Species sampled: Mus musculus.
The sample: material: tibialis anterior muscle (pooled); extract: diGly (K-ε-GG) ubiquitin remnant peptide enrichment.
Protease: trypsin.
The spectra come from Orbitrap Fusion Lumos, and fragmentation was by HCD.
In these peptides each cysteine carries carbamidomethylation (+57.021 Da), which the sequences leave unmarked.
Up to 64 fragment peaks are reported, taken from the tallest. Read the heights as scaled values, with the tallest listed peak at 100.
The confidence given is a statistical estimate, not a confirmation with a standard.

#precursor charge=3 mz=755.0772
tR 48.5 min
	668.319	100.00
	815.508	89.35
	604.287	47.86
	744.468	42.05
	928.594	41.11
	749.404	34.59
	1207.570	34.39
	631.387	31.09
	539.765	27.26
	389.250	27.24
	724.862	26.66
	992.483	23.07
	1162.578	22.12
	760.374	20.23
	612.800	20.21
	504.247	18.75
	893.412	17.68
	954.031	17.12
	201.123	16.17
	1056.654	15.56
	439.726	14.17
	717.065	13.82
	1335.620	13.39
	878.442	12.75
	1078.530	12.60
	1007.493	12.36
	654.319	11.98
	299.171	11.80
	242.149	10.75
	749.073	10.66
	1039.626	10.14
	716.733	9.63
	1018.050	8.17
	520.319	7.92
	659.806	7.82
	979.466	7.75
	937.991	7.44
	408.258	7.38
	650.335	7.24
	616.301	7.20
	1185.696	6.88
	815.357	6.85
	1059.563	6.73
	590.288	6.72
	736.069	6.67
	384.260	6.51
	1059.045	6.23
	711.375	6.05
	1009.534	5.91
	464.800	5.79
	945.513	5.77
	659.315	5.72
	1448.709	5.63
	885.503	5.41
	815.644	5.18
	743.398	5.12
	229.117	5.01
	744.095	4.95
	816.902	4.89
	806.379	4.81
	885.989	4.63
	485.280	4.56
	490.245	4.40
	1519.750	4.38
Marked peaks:
389.250,y2
631.387,y5
744.468,y6
815.508,y7
408.258,y7(2+)
928.594,y8
464.800,y8(2+)
1056.654,y9
1185.696,y10
885.503,y15(2+)
954.031,y16(2+)
1018.050,y17(2+)
716.733,y18(3+)
229.117,b2
650.335,b5
878.442,b7
439.726,b7(2+)
1007.493,b8
504.247,b8(2+)
1078.530,b9
539.765,b9(2+)
1207.570,b10
604.287,b10(2+)
1335.620,b11
668.319,b11(2+)
1448.709,b12
724.862,b12(2+)
1519.750,b13
760.374,b13(2+)
937.991,b17(2+)
1059.045,b18(2+)
485.280,y4-H2O
1039.626,y9-NH3
520.319,y9-NH3(2+)
945.513,y16-NH3(2+)
1009.534,y17-NH3(2+)
659.315,b11-H2O(2+)
659.806,b11-NH3(2+)
201.123,a2
749.073,prec-H2O(3+)
749.404,prec-NH3(3+)
242.149,internal LQ
717.065,y18(3+) isotope
Likeliest peptide: DLQHRLDEAEQLALKGGK[GG]K
Confidence: 35%
Lower-ranked matches: DLQHRLDEAEQLALK[GG]GGKK [20%]; DLQHRLDEAEQIALK[GG]GGKK [20%]; DLQHRLDEAEQLALKGGKK[GG] [15%]
Neutral mass: 2262.210 Da